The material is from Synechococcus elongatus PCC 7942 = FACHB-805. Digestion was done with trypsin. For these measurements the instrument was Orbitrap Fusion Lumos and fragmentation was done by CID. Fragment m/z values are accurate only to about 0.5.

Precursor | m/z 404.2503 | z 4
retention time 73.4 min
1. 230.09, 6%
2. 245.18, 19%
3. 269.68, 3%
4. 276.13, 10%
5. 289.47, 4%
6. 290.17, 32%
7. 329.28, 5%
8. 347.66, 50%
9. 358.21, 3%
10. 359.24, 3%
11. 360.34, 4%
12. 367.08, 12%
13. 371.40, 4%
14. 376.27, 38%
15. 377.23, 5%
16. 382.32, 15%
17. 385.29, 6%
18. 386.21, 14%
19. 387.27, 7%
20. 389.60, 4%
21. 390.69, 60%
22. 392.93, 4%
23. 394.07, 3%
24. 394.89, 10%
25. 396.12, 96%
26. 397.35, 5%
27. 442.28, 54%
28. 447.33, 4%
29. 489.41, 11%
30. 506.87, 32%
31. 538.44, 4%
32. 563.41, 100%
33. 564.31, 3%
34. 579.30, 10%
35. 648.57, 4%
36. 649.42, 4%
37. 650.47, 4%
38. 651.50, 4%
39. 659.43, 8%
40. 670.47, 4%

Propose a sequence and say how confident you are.
#1 (tmt)-VLHDNFGIIK(tmt) - very high

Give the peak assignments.
563.41: b8^2+
442.28: b2
347.66: b4^2+
376.27: y1
506.87: b7^2+
290.17: b3^2+
245.18: y2^2+
489.41: y2
579.30: b3
659.43: y4
329.28: b1
377.23: y1 isotope
358.21: y1-H2O